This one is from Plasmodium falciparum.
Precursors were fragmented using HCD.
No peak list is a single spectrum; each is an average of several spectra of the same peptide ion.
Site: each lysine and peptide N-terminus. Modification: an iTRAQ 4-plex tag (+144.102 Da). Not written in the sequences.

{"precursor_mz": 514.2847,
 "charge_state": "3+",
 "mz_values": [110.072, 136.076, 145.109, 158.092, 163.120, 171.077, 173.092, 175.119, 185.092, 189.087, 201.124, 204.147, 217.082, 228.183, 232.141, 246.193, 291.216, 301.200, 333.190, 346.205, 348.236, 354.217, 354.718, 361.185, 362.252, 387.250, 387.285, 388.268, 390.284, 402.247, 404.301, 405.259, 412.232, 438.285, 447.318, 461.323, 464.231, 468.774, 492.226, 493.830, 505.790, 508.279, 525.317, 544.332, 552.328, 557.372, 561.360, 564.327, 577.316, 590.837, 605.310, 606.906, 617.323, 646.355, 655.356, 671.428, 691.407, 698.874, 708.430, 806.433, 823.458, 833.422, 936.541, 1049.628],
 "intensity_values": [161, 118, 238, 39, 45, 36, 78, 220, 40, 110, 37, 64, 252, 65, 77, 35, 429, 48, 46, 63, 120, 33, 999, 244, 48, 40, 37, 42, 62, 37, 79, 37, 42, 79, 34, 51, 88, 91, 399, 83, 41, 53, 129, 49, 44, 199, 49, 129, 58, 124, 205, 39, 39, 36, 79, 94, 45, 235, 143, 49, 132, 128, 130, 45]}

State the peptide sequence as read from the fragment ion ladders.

Neutral precursor mass: 1539.832 Da, from m/z 514.2847 at charge 3+.

y ladder as read from the C-terminus, with water plus a proton (19.018) as the base:
y1 175.119: +156.101 = R
y2 447.318: +272.199 = K(+144.10)
y3 561.360: +114.042 = N
y4 708.430: +147.070 = F
y5 823.458: +115.028 = D
y6 936.541: +113.083 = L/I
y7 1049.628: +113.087 = L/I
Taking the last y ion from MH+ leaves 491.21 = an unresolved gap

Here is the b series, read from the N-terminus and starting from a proton (1.007):
b1 232.141: +231.134 = S with the terminal +144.10
b2 361.185: +129.044 = E
b3 492.226: +131.041 = M
b4 605.310: +113.084 = L/I
b6 833.422: +228.112 = maybe D + L/I, or E + V, or M + P; order not shown

The assignment is SEMILDFNKR, and calculation gives its mass as 1539.832 Da. Caveat: nothing in these steps tells L from I.

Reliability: very high, 99%
Identified fragments: y1 = 175.12, y2 = 447.32, y3 = 561.36, y4 = 708.43, y4 2+ = 354.72, y5 = 823.46, y5 2+ = 412.23, y6 = 936.54, y6 2+ = 468.77, y7 = 1049.63, y7 2+ = 525.32, y8 2+ = 590.84, y9 2+ = 655.36, b1 = 232.14, b2 = 361.19, b3 = 492.23, b4 = 605.31, b6 = 833.42, y1-NH3 = 158.09, y3-NH3 = 544.33, y4-NH3 = 691.41, y4-NH3 2+ = 346.21, y5-NH3 = 806.43, y9-H2O 2+ = 646.36, a1 = 204.15, a2 = 333.19, a3 = 464.23, a4 = 577.32, p-H2O 3+ = 508.28, int(NK) = 387.25, tag ion = 145.11